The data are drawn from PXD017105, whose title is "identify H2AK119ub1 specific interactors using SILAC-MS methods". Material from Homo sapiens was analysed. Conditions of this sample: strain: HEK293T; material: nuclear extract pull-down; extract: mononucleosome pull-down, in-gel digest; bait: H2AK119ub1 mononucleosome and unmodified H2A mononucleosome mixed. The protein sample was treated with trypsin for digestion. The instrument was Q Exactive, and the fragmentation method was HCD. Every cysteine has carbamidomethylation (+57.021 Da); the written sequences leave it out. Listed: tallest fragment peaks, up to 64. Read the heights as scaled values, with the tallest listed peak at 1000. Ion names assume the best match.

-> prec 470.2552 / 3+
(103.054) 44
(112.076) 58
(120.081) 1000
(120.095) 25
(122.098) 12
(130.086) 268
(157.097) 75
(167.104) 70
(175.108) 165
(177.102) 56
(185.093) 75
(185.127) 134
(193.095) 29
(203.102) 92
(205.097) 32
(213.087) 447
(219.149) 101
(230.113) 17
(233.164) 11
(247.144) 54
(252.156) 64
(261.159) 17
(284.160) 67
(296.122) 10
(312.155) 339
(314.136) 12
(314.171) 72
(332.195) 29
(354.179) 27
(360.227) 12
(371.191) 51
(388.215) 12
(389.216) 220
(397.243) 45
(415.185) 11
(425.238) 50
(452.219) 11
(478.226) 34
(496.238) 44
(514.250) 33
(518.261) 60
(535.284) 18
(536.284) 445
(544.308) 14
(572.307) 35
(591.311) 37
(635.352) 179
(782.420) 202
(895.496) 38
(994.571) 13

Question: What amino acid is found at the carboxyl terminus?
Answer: It is arginine (R).

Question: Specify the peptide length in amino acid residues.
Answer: A total of 12 residues.

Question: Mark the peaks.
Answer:
185.127: y1
332.195: y2
389.216: y3
536.284: y4
635.352: y5
782.420: y6
895.496: y7
994.571: y8
203.102: b2
415.185: b4
514.250: b5
185.093: b2-H2O
496.238: b5-H2O
175.108: a2
177.102: int. FG-CO
205.097: int. FG
213.087: int. PD
219.149: int. FV-CO
233.164: int. IF-CO
247.144: int. FV
261.159: int. IF
296.122: int. TPD-H2O
312.155: int. PDV
314.136: int. TPD
360.227: int. VIF
425.238: int. PDVI
572.307: int. PDVIF
120.081: immonium F

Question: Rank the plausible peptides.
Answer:
* TTPDVIFVFGFR[Label:13C(6)15N(4)] - 99%

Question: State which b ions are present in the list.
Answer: b2, b4 and b5.

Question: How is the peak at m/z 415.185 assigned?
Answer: mz=415.185; ion=b4; description=the first 4 residues (TTPD), charge 1+